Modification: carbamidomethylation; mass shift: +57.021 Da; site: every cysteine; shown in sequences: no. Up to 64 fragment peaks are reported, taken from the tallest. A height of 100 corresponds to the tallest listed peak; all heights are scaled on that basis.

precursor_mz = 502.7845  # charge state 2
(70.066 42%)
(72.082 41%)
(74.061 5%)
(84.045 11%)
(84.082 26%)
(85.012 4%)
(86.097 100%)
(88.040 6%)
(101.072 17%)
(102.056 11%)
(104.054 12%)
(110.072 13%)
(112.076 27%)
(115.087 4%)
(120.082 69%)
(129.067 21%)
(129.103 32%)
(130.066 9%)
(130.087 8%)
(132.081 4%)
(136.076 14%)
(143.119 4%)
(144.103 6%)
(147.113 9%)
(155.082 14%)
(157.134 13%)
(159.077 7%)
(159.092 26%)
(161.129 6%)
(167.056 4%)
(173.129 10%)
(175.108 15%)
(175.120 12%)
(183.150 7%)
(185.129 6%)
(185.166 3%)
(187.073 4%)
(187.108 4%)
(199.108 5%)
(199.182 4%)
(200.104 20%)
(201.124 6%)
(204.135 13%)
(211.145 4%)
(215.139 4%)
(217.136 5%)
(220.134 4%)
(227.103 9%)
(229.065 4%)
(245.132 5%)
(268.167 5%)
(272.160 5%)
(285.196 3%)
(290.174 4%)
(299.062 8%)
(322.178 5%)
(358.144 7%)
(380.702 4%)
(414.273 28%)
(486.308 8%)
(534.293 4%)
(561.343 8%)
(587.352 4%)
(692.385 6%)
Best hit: GAALMFPLGK (confidence 0.99)
Modifications: none
Molecular formula: C47H77N11O11S
Mass error: +2.0 ppm
Explained intensity: 57%
Cleavages seen: 7 of 9
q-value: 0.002
Precursor neutral mass: 1003.554 Da
Cleavage: one end was not made by the enzyme
Residues the ladder does not order: G1-A2, P7-L8
Peak assignments: immonium L/I 86.10, immonium F 120.08, immonium P 70.07, y1-H2O 129.10, y4 414.27, immonium K-NH3 84.08, b2 129.07, b3 200.10, a2 101.07, int. AL-CO 157.13, y2 204.14, immonium M 104.05, y1 147.11, y5 561.34, y1-NH3 130.09, int. PL-CO 183.15, int. AL 185.13, y6 692.39, int. LM-CO 217.14, int. LM 245.13, int. PLG 268.17, int. PL 211.15, y2-NH3 187.11

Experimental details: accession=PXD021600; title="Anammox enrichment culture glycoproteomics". Species listed for the study: Candidatus Kuenenia stuttgartensis and Candidatus Brocadia sapporoensis. The sample: material: enrichment culture biomass. Enzyme used for proteolysis: trypsin. The fragmentation method was HCD, and the measurements were made on Q Exactive.